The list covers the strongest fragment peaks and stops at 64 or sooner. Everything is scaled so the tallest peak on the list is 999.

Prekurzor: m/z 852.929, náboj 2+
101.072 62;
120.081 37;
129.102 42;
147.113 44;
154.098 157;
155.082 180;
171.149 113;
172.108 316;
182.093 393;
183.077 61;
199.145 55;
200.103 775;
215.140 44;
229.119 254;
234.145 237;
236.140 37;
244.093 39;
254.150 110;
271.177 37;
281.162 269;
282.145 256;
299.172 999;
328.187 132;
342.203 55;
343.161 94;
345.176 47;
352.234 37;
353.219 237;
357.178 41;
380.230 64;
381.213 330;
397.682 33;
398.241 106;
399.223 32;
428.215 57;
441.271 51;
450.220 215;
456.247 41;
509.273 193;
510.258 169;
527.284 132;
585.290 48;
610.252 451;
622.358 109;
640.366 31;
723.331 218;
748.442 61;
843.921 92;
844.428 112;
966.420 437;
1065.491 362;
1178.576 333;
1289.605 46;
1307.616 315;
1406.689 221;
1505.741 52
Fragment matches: {"101.072": "a1", "129.102": "y1-H2O", "147.113": "y1", "171.149": "internal-VV-CO", "172.108": "a2", "182.093": "b2-H2O", "183.077": "b2-NH3", "199.145": "internal-VV", "200.103": "b2", "229.119": "internal-VE", "234.145": "y2", "244.093": "internal-NE", "271.177": "a3", "281.162": "b3-H2O", "282.145": "b3-NH3", "299.172": "b3", "328.187": "internal-VVE", "342.203": "internal-VEI", "343.161": "internal-VNE", "345.176": "y3-H2O", "357.178": "internal-NEI", "380.230": "b4-H2O", "381.213": "b4-NH3", "398.241": "b4", "399.223": "internal-AVVE", "441.271": "internal-VVEI", "450.220": "y4", "456.247": "internal-EIVN", "509.273": "b5-H2O", "510.258": "b5-NH3", "527.284": "b5", "610.252": "y5", "622.358": "b6-H2O", "640.366": "b6", "723.331": "y6", "843.921": "p-H2O++", "844.428": "p-H2O++ isotope", "966.420": "y8", "1065.491": "y9", "1178.576": "y10", "1289.605": "y11-H2O", "1307.616": "y11", "1406.689": "y12", "1505.741": "y13"}
Peptide call: QAVVEIVNEIC[+57.0215]SESK, probability 0.99
Molecular formula: C71H121N19O27S; Calculated mass: 1703.8400 Da; Share of listed intensity explained: 89%; Cleavages seen: 11 of 14; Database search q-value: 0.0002; Residues whose order the peaks leave open: Q1-A2, N8-E9, S12-E13

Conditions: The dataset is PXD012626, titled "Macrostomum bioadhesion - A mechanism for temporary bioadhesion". The sample was obtained from Macrostomum lignano. Cleavage enzyme: trypsin. The spectra come from Q Exactive, and fragmentation was by HCD.